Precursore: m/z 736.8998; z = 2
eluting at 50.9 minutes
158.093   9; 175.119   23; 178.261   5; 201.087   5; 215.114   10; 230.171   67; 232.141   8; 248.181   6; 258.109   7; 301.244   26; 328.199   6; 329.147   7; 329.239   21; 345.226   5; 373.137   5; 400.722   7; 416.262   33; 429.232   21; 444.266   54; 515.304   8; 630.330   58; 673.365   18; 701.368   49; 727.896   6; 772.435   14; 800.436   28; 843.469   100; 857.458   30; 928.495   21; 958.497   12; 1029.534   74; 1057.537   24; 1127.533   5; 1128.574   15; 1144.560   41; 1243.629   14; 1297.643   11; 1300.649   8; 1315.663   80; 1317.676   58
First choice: (+229.16)-VN(+0.98)ADAVGAEALGR
How sure: confident
Modified residues: a TMT 6/10/11-plex tag on the N-terminus and deamidation on N2
Theoretical neutral mass: 1471.7834 Da
Matched intensity: 79%
Cleavages seen: 12 of 12
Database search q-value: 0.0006
Assigned peaks: {"y1-NH3": 158.093, "y1": 175.119, "int AE": 201.087, "y2-NH3": 215.114, "cleaved tag": 230.171, "y2": 232.141, "int ADA": 258.109, "a1": 301.244, "y3-NH3": 328.199, "int GAEA": 329.147, "b1": 329.239, "y3": 345.226, "int N(+0.98)ADA": 373.137, "y4": 416.262, "b2": 444.266, "b3": 515.304, "b4": 630.330, "y7": 673.365, "b5": 701.368, "precursor-H2O(2+)": 727.896, "y8": 772.435, "b6": 800.436, "y9": 843.469, "b7": 857.458, "b8": 928.495, "y10": 958.497, "y11": 1029.534, "b9": 1057.537, "y12-NH3": 1127.533, "b10": 1128.574, "y12": 1144.560}

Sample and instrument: The specimen is from Cricetulus griseus. Conditions of this sample: tmt channels: CHO-K1-IgG cells, CHL-YN-IgG cells, lung tissue (triplicates); fraction: 24. The peptides result from digestion with trypsin. Spectra from Orbitrap Fusion Lumos, fragmentation method HCD.